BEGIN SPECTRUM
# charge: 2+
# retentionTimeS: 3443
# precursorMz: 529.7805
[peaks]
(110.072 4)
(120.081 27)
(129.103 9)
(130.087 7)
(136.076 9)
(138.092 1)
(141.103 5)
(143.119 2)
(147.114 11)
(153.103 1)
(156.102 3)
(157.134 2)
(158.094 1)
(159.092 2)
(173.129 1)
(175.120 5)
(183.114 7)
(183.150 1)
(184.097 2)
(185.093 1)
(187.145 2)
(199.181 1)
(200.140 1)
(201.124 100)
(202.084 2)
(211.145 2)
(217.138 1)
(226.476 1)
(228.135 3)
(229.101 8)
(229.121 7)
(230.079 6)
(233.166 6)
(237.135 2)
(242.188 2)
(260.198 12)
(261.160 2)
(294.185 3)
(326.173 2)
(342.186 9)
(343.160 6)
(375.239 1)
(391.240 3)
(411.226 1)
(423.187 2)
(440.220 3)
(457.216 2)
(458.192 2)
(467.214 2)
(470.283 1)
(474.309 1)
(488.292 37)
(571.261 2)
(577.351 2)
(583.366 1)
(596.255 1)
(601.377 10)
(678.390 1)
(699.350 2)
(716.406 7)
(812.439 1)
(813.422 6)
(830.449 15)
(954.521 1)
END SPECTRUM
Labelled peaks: [(129.103, "y1-H2O"), (130.087, "y1-NH3"), (147.114, "y1"), (183.150, "int LP-CO"), (200.140, "int LN-CO"), (201.124, "a2"), (202.084, "int ND-CO"), (211.145, "int LP"), (228.135, "int LN"), (229.101, "int PM"), (229.121, "b2"), (230.079, "int ND"), (242.188, "y2-H2O"), (260.198, "y2"), (326.173, "int DLP"), (342.186, "int LPM"), (343.160, "b3"), (391.240, "y3"), (440.220, "int NDLP"), (457.216, "int DLPM"), (458.192, "b4"), (470.283, "y4-H2O"), (488.292, "y4"), (601.377, "y5"), (716.406, "y6"), (812.439, "y7-H2O"), (813.422, "y7-NH3"), (830.449, "y7")]
Ranked matches:
#1 DLNDLPMLK (0.99)
Theoretical neutral mass: 1057.5478 Da | Error: -1.3 ppm | Cleavages seen: 7 of 8 | Measured neutral mass: 1057.546 Da

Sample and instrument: Protease: trypsin. The fragmentation method was HCD.